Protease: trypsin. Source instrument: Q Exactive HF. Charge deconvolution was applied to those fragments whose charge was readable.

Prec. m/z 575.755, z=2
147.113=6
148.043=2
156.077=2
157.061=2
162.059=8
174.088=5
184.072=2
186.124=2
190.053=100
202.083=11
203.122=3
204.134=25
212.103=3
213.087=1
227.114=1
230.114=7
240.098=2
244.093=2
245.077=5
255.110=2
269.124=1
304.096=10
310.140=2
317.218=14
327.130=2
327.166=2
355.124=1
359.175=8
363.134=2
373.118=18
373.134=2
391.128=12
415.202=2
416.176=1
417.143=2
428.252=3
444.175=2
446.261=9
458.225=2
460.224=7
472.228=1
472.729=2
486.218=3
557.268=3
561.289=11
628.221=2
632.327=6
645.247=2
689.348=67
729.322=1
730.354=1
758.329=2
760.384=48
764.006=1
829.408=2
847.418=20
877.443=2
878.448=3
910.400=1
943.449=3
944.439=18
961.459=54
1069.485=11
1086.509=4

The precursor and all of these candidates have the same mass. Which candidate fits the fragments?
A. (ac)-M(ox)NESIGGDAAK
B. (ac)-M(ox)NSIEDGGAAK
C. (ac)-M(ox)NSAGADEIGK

C
The counts of b and y ions that match are 5 for A, 7 for B and 13 for C.

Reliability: almost certain, 99%
Explained peaks: b1 = 190.053, y7 = 689.348, y10 = 961.459, y8 = 760.384, y2 = 204.134, y9 = 847.418, y10-17 = 944.439, b3-18 = 373.118, y3 = 317.218, b3 = 391.128, internal-NS = 202.083, y5 = 561.289, b2 = 304.096, y4 = 446.261, a1 = 162.059, y6 = 632.327, y1 = 147.113, internal-NS-28 = 174.088, internal-DE = 245.077, y10-18 = 943.449, y4-18 = 428.252, internal-GADE = 373.134, y2-18 = 186.124, b3-64 = 327.130, internal-NS-18 = 184.072, b2-64 = 240.098, y9-18 = 829.408, a3 = 363.134, y9-18(2+) = 415.202, internal-GAD = 244.093, y10-18(2+) = 472.228